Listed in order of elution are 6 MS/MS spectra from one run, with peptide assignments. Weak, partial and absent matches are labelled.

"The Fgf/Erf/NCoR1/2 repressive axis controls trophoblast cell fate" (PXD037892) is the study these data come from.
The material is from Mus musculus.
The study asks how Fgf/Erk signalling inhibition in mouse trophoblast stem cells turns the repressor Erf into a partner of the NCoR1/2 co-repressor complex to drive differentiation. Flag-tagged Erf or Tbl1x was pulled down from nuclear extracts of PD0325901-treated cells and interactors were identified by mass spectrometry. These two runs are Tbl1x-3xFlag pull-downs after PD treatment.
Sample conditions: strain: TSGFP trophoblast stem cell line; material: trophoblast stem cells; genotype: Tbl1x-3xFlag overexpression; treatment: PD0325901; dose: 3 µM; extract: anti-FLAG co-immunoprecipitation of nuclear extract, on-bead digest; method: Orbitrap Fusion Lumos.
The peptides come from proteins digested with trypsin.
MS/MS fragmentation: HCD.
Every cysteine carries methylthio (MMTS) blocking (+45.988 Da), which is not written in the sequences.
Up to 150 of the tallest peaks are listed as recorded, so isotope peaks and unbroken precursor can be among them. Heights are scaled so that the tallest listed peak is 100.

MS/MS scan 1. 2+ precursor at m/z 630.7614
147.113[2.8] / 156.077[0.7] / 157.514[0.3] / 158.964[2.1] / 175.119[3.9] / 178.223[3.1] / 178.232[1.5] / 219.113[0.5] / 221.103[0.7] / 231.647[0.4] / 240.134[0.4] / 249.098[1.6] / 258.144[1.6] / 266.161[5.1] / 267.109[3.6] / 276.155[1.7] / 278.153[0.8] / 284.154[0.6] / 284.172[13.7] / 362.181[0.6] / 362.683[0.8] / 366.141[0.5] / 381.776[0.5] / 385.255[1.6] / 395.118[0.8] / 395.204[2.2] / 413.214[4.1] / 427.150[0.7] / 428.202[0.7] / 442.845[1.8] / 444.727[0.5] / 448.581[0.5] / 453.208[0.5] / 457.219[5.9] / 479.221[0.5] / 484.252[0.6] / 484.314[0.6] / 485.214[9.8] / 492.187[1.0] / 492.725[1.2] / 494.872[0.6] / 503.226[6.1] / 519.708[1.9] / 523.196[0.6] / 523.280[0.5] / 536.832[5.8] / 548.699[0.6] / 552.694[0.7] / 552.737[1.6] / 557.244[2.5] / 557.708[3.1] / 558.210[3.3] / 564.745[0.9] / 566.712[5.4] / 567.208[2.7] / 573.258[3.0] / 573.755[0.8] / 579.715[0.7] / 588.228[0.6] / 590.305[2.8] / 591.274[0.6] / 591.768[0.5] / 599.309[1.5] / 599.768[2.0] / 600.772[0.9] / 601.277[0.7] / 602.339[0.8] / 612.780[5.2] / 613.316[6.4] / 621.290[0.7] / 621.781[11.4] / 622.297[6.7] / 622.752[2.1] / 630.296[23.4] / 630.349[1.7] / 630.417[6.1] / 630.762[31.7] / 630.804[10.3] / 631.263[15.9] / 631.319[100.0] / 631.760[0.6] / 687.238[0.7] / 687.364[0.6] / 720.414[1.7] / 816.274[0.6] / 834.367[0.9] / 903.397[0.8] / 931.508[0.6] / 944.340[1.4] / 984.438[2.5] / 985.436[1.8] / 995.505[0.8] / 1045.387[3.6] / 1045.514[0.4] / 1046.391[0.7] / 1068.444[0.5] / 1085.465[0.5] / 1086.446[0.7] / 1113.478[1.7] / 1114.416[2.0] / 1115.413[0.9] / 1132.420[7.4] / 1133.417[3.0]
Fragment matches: y1+ +K 147.11, y2+ +M 278.15, y3+ +C 427.15, y6+ +E[+21.9819]TH 816.27, y7+ +Q 944.34, y8+ +T 1045.39, y8++ 523.20, y9+ +S 1132.42, y9++ 566.71, b7+ 834.37, b8++ +C 492.19, b9+ +M 1114.42, b9++ 557.71, b9-H2O++ 548.70, prec++ 630.76, b9++ isotope 558.21, y9++ isotope 567.21, prec++ isotope 631.26, prec++ 2nd isotope 631.76, y8+ isotope 1046.39, b9+ isotope 1115.41, y9+ isotope 1133.42
Suggested sequence: KSTQETHCMK, carrying a sodium ion in place of a proton (+21.982 Da) at an undetermined site
Estimated probability: 90%
Alternatives: n/a
Protein's organism: Mus musculus

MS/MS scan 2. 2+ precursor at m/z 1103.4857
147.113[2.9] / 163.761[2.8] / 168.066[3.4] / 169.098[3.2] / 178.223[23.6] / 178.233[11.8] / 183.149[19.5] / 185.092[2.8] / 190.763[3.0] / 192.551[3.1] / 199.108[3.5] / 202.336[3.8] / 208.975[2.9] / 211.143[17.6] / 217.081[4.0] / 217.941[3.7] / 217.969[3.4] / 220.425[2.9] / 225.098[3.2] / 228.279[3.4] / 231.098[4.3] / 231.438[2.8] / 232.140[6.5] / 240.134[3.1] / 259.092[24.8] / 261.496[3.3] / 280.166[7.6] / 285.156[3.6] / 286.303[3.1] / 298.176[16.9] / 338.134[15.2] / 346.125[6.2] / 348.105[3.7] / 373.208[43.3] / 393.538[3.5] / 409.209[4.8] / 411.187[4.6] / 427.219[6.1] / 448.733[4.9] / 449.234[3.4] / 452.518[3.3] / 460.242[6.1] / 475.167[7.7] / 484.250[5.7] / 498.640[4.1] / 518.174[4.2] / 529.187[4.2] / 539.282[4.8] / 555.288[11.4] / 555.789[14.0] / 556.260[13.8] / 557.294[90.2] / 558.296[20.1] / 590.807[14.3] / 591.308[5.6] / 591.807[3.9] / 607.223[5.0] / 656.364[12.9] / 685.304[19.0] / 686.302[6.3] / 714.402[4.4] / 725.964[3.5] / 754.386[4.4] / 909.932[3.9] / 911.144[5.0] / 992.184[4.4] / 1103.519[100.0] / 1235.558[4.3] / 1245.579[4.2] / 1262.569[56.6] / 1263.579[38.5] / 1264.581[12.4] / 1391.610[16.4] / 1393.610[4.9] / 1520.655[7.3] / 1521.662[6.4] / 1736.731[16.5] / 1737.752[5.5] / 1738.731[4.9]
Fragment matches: y1+ +K 147.11, y3+ +PE 373.21, y4+ +S 460.24, y5+ +P 557.29, y6+ +V 656.36, y12+ 1262.57, y13+ +E 1391.61, y14+ +E 1520.66, y16+ +SE 1736.73, b2+ +EE 259.09, b5+ +PLS 556.26, b6+ +E 685.30, y5-H2O+ 539.28, b3-H2O+ 338.13, a2+ 231.10, int PL-CO 183.15, int PS 185.09, int PL 211.14, int SE 217.08, int PLS-H2O 280.17, int PLS 298.18, int SEE 346.13, int PCT 348.11, int PSPE 411.19, int EPLS 427.22, int SEEE 475.17, int PCTSTA 607.22, y5+ isotope 558.30, b6+ isotope 686.30, y12+ isotope 1263.58, y12+ 2nd isotope 1264.58, y14+ isotope 1521.66
Suggested sequence: EEPLSEEEPCTSTAVPSPEK as its M+1 isotope
Estimated probability: 99%
Alternatives: n/a
Mods: only the fixed ones
Protein's organism: Mus musculus

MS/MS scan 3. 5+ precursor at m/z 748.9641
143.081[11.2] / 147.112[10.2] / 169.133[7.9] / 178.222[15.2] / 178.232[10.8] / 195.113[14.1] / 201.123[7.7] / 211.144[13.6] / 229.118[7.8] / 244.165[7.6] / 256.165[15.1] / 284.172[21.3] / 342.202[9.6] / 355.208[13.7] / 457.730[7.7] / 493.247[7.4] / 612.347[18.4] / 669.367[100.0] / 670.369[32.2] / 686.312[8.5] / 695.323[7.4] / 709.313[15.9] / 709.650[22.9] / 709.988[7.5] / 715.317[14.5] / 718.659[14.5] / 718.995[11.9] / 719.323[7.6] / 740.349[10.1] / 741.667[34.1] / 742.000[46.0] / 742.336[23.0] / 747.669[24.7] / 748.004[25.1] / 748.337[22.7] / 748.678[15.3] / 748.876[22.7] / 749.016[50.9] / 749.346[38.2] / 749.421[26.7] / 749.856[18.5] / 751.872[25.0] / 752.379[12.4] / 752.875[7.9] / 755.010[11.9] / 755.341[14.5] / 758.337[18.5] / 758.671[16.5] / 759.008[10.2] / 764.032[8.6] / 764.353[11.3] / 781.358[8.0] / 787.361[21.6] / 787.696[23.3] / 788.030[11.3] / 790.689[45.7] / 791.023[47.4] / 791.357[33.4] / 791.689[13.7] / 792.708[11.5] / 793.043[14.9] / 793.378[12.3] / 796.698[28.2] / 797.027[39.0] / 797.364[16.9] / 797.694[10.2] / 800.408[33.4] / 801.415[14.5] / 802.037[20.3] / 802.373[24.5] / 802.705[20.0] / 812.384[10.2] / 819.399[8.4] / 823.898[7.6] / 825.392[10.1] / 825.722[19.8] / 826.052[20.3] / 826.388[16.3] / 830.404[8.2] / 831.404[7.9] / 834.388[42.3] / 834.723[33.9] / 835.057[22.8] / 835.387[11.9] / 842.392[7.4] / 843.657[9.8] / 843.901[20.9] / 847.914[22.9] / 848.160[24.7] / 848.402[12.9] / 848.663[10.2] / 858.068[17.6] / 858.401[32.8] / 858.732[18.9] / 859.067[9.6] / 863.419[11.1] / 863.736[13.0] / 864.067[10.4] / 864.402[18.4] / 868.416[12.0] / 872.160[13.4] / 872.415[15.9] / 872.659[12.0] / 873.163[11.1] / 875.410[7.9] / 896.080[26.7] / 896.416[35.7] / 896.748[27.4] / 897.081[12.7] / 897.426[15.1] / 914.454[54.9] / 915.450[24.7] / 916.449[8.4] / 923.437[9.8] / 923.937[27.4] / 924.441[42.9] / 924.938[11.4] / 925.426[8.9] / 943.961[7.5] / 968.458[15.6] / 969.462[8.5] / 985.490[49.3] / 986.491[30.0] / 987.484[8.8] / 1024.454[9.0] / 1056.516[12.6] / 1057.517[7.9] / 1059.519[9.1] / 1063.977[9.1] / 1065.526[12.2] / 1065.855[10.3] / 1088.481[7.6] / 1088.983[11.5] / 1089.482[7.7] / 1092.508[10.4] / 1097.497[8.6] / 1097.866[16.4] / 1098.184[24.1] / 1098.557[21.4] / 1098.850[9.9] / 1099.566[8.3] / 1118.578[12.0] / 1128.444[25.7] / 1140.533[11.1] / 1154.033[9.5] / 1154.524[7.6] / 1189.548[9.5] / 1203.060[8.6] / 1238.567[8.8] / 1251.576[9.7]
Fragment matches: y1+ +K 147.11, y2+ +H 284.17, y3+ +A 355.21, y6+ +GTV 612.35, y7+ +G 669.37, y8+ +M 800.41, y9+ +N 914.45, y9++ 457.73, y10+ +A 985.49, y10++ 493.25, b2+ +AA 143.08, b3+ +I 256.17, y10-NH3+ 968.46, y7+ isotope 670.37, y8+ isotope 801.42, y9+ isotope 915.45, y9+ 2nd isotope 916.45, y10-NH3+ isotope 969.46, y10+ isotope 986.49
Suggested sequence: AAIPPPVYEEPDRPRS[+79.9663]PTGPSNSFLANMGGTVAHK
Estimated probability: 55%
Alternatives: AAIPPPVYEEPDRPRSPTGPS[+79.9663]NSFLANMGGTVAHK [15%]; AAIPPPVYEEPDRPRSPTGPSNS[+79.9663]FLANMGGTVAHK [10%]

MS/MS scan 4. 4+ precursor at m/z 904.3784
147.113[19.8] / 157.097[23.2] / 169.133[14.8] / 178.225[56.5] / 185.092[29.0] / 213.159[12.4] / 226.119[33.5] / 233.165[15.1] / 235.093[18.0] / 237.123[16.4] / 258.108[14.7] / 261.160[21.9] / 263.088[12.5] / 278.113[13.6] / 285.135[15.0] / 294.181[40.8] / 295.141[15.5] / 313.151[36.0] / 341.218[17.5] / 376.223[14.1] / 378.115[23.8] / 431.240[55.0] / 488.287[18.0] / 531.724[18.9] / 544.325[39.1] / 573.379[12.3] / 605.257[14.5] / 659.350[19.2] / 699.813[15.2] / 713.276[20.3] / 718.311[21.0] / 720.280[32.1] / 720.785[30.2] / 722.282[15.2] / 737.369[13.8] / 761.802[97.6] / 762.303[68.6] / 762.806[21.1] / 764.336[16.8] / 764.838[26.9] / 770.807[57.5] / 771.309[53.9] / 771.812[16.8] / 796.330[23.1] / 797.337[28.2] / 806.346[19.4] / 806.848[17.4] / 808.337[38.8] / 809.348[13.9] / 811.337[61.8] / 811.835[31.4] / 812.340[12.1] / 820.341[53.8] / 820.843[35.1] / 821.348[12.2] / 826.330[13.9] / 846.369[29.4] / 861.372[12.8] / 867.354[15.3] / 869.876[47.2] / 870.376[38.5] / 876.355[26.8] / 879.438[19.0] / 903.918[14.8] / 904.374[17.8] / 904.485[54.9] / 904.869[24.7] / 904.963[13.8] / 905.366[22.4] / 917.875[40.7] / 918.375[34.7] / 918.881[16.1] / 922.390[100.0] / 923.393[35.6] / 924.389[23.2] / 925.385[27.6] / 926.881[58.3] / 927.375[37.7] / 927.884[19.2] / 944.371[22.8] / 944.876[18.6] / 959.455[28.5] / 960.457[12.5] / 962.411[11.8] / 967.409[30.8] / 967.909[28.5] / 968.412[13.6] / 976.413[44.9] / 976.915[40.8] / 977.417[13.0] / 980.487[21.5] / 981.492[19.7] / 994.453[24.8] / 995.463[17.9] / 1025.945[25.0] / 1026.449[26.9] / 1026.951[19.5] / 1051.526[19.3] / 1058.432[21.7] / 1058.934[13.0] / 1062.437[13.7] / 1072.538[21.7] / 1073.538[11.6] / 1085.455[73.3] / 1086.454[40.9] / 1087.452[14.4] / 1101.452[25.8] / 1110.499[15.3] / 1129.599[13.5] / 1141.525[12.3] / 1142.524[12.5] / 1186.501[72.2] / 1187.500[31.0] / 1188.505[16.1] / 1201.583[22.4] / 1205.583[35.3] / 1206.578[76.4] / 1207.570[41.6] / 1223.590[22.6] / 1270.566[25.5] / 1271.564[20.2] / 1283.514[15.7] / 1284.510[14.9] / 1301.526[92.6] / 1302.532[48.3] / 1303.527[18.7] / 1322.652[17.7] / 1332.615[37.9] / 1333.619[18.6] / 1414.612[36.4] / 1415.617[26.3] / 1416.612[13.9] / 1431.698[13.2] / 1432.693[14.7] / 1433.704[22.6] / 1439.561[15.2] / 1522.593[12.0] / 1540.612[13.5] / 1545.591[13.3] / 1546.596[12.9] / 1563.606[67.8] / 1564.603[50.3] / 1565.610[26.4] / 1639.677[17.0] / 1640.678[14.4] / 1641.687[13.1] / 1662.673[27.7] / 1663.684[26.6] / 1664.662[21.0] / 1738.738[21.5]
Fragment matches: y1+ +K 147.11, y2+ +F 294.18, y3+ +H 431.24, y4+ +L 544.33, y5+ +D 659.35, y7+ +NC 922.39, y8+ +Y 1085.46, y9+ +T 1186.50, y10+ +D 1301.53, y11+ +L 1414.61, y12+ +C 1563.61, y13+ +V 1662.67, b2+ +SP 185.09, b3+ +Q 313.15, b15++ 876.36, b16++ +T 926.88, b17++ +V 976.41, b18++ +V 1025.95, y10-H2O+ 1283.51, y12-H2O+ 1545.59, b3-H2O+ 295.14, b15-H2O++ 867.35, b16-H2O++ 917.88, b17-H2O++ 967.41, a2+ 157.10, int CLD 378.12, b16-H2O++ isotope 918.38, b16-H2O++ 2nd isotope 918.88, y7+ isotope 923.39, y7+ 2nd isotope 924.39, b16++ isotope 927.38, b16++ 2nd isotope 927.88, b17-H2O++ isotope 967.91, b17-H2O++ 2nd isotope 968.41, b17++ isotope 976.92, b17++ 2nd isotope 977.42, b18++ isotope 1026.45, b18++ 2nd isotope 1026.95, y8+ isotope 1086.45, y8+ 2nd isotope 1087.45, y9+ isotope 1187.50, y9+ 2nd isotope 1188.51, y10-H2O+ isotope 1284.51, y10+ isotope 1302.53, y10+ 2nd isotope 1303.53, y11+ isotope 1415.62, y11+ 2nd isotope 1416.61, y12-H2O+ isotope 1546.60, y12+ isotope 1564.60, y12+ 2nd isotope 1565.61, y13+ isotope 1663.68
Suggested sequence: SPQPPVEEEDEHFDDTVVCLDTYNCDLHFK as its M+1 isotope
Estimated probability: 99%
Alternatives: n/a
Mods: only the fixed ones
Protein's organism: Mus musculus

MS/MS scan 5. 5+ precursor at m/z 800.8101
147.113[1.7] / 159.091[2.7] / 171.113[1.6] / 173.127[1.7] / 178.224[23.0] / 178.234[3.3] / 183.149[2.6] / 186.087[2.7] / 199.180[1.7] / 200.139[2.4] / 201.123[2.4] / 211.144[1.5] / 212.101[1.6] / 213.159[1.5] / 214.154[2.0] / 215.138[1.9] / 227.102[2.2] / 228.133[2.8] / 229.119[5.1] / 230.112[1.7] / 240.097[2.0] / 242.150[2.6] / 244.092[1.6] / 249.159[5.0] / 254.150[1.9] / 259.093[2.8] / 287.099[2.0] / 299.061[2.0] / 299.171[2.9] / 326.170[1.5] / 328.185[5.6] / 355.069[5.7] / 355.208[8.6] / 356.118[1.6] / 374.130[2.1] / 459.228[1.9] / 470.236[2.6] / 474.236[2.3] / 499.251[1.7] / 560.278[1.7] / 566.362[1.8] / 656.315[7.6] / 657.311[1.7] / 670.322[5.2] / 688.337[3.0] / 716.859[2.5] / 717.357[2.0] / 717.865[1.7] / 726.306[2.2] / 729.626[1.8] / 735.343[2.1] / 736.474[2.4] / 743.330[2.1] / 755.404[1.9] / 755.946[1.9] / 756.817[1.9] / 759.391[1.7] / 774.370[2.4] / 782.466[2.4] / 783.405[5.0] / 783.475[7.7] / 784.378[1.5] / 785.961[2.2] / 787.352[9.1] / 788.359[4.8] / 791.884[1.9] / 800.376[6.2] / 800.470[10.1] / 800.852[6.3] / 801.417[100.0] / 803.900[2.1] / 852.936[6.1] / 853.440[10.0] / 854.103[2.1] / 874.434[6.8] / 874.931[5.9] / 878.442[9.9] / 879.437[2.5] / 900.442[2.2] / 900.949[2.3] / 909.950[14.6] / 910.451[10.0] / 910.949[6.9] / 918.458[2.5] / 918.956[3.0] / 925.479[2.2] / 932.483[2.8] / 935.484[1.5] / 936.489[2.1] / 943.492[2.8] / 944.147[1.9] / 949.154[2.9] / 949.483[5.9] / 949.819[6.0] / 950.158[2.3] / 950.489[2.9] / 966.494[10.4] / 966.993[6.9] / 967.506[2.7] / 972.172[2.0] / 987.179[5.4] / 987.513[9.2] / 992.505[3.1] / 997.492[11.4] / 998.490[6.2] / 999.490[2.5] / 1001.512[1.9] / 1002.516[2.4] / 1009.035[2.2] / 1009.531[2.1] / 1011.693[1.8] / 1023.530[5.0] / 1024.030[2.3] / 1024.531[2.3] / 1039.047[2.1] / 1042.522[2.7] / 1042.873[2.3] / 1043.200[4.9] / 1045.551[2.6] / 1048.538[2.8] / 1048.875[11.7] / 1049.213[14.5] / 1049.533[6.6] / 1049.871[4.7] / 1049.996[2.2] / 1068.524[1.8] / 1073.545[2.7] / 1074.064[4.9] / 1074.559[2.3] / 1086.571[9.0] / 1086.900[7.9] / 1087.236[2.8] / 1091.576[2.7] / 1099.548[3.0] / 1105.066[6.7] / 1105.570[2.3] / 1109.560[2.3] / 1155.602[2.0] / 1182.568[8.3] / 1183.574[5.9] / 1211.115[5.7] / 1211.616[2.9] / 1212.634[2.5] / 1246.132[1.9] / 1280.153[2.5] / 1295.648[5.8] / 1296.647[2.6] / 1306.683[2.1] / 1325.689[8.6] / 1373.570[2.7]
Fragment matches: y1+ +K 147.11, y3+ +HA 355.21, y4+ +D 470.24, y5+ +W 656.32, y6+ +M 787.35, y7+ +L 900.44, y8+ +P 997.49, y8++ 499.25, y9+ +A 1068.52, y10+ +N 1182.57, y11+ +L 1295.65, y12++ +H 716.86, y13++ +D 774.37, y15++ +SI 874.43, y16++ +A 909.95, y17++ +I 966.49, y21++ 1211.12, y22+++ +H 853.44, y25+++ +SSL 949.15, y28+++ +GQL 1048.54, b3+ +GDN 287.10, b4+ +S 374.13, b7+ +QQI 743.33, b28+++ 1001.51, y2-H2O+ 200.14, y2-NH3+ 201.12, b4-H2O+ 356.12, b7-NH3+ 726.31, int LGQ 299.17, immonium W 159.09, y12++ isotope 717.36, y12++ 2nd isotope 717.87, y6+ isotope 788.36, y15++ isotope 874.93, y16++ isotope 910.45, y16++ 2nd isotope 910.95, y25+++ isotope 949.48, y25+++ 2nd isotope 949.82, y25+++ 3rd isotope 950.16, y17++ isotope 966.99, y8+ isotope 998.49, y8+ 2nd isotope 999.49, y28+++ isotope 1048.88, y28+++ 2nd isotope 1049.21, y10+ isotope 1183.57, y21++ isotope 1211.62, y11+ isotope 1296.65
Suggested sequence: GDNSQQILGQLSSLHNVYLIASIDHLNAPLMWDHAK as its M+1 isotope
Estimated probability: 98%
Alternatives: n/a
Mods: none
Protein's organism: Mus musculus

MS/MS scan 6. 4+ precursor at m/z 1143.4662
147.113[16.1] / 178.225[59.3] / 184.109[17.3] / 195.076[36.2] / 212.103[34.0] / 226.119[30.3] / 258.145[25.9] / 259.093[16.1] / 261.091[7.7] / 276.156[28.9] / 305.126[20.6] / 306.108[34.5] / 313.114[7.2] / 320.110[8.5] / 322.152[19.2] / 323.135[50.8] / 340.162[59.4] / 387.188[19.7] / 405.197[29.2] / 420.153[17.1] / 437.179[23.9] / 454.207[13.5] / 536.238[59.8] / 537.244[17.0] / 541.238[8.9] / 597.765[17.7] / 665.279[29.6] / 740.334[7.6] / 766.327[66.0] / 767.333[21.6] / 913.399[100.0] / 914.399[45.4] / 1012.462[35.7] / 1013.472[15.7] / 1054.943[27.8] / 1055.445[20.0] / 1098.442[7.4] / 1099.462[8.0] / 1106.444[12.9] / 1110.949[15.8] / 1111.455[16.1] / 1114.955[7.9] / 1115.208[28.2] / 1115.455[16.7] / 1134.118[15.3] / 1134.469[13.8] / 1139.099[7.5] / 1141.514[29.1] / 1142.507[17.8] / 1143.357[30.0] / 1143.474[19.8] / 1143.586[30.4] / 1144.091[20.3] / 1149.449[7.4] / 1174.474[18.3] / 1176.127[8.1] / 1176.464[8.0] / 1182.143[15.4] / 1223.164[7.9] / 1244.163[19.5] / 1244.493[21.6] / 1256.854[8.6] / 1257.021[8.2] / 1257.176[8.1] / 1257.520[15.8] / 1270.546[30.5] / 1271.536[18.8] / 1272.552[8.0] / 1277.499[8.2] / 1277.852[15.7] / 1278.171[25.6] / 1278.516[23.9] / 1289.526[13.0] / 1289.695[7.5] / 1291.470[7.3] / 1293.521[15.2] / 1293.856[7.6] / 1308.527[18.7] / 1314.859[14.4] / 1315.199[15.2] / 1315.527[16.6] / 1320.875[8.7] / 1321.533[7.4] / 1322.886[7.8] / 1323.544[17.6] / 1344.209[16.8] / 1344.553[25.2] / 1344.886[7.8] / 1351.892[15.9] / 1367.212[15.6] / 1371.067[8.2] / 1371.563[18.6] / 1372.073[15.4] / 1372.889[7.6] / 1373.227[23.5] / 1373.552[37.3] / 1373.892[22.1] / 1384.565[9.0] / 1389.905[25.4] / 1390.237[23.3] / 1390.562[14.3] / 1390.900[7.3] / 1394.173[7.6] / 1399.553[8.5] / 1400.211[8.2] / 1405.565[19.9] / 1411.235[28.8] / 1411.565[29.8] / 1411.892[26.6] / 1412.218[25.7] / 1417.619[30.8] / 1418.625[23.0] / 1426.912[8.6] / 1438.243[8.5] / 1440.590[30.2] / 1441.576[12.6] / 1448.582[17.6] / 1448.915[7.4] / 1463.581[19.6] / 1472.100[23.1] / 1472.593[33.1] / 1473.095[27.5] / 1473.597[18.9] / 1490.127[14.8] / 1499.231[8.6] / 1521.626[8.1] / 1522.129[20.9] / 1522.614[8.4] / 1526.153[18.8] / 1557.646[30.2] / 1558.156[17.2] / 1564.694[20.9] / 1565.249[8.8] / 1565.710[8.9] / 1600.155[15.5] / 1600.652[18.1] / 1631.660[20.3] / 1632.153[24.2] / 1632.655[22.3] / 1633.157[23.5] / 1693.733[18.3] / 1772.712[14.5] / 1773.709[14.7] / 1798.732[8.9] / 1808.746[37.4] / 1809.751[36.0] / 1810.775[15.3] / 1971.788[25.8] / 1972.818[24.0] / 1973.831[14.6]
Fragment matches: y1+ +K 147.11, y2+ +E 276.16, y3+ +E 405.20, y4+ +M 536.24, y5+ +E 665.28, y6+ +T 766.33, y7+ +F 913.40, y8+ +V 1012.46, y9+ +E 1141.51, y10+ +E 1270.55, y11+ +F 1417.62, y12+ +F 1564.69, y13+ +E 1693.73, y14+ +D 1808.75, y16++ +HY 1054.94, y19++ +M[+15.9949]QE 1257.02, y20++ +E 1321.53, y21++ +V 1371.07, y23++ +SD 1472.10, y24++ +V 1521.63, y26++ +CA 1631.66, y32+++ 1277.50, y35+++ +SAQ 1372.89, b2+ +NP 212.10, b3+ +Q 340.16, b4+ +N 454.21, b5+ +S 541.24, b7+ +AQ 740.33, y2-H2O+ 258.15, y3-H2O+ 387.19, y17-NH3++ 1110.95, y18-H2O++ 1174.47, y20-CH4SO++ 1289.53, y23-NH3++ 1463.58, b2-NH3+ 195.08, b3-H2O+ 322.15, b3-NH3+ 323.14, b4-NH3+ 437.18, a2+ 184.11, int PQ 226.12, int EE 259.09, int EM 261.09, int CAV 320.11, y4+ isotope 537.24, y6+ isotope 767.33, y7+ isotope 914.40, y8+ isotope 1013.47, y16++ isotope 1055.45, y17-NH3++ isotope 1111.46, y19++ isotope 1257.52, y21++ isotope 1371.56, y21++ 2nd isotope 1372.07, y35+++ isotope 1373.23, y35+++ 2nd isotope 1373.55, y35+++ 3rd isotope 1373.89, y11+ isotope 1418.63, y23++ isotope 1472.59, y23++ 2nd isotope 1473.10, y23++ 3rd isotope 1473.60, y24++ isotope 1522.13, y12+ isotope 1565.71, y26++ isotope 1632.15, y26++ 2nd isotope 1632.66, y26++ 3rd isotope 1633.16, y14+ isotope 1809.75
Suggested sequence: NPQNSAQTADGSHCAVSDVEM[+15.9949]QEHYDEFFEEVFTEMEEK as its M+1 isotope
Estimated probability: 99%
Alternatives: n/a
Mods: oxidation on M21
Protein's organism: Mus musculus